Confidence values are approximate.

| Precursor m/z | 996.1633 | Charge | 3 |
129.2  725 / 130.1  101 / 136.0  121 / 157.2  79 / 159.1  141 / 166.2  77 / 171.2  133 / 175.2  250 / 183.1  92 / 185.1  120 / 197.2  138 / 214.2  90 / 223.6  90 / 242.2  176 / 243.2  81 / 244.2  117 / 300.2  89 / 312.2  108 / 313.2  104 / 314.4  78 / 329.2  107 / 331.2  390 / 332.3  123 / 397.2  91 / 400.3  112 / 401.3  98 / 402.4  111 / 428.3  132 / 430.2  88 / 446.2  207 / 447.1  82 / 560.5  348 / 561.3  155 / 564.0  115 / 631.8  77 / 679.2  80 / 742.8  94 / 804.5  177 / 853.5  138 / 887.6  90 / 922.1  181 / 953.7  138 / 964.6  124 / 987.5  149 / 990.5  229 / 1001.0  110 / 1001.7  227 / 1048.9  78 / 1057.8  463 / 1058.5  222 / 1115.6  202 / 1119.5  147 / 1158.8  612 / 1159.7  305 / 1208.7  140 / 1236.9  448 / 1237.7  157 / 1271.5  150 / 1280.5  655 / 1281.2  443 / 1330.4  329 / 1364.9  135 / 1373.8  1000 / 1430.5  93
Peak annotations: 175.2 y1; 331.2 y2; 166.2 y2 2+; 446.2 y3; 561.3 y4; 804.5 y6; 1119.5 y9; 560.5 y9 2+; 922.1 y16 2+; 1001.0 y18 2+; 1057.8 y19 2+; 1158.8 y21 2+; 1236.9 y23 2+; 1280.5 y24 2+; 953.7 y27 3+; 242.2 b2; 329.2 b3; 428.3 b4; 157.2 y1-H2O; 312.2 b3-NH3; 214.2 a2; 400.3 a4; 990.5 precursor-H2O 3+; 136.0 imm(Y); 159.1 imm(W); 447.1 y3 13C
Likeliest peptide: KLSVSGVSDLSAASLSYSDLTTGWDDRR 99%
Modified residues: none; Error: +0.0 ppm; Share of listed intensity explained: 46%; Measured neutral mass: 2985.468 Da; Residues whose order the peaks leave open: G6-V7, S8-D9, S11-A12, A13-D19, L20-T22, G23-W24

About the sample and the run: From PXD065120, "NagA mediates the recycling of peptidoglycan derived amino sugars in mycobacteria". Material from Mycolicibacterium smegmatis was analysed. The sample: material: whole cells; medium: Middlebrook 7H9; time: mid-exponential phase (OD600 0.8); genotype: wild type. The protease used was trypsin. Source instrument: Orbitrap Fusion. Fragment tolerance: 0.5 m/z.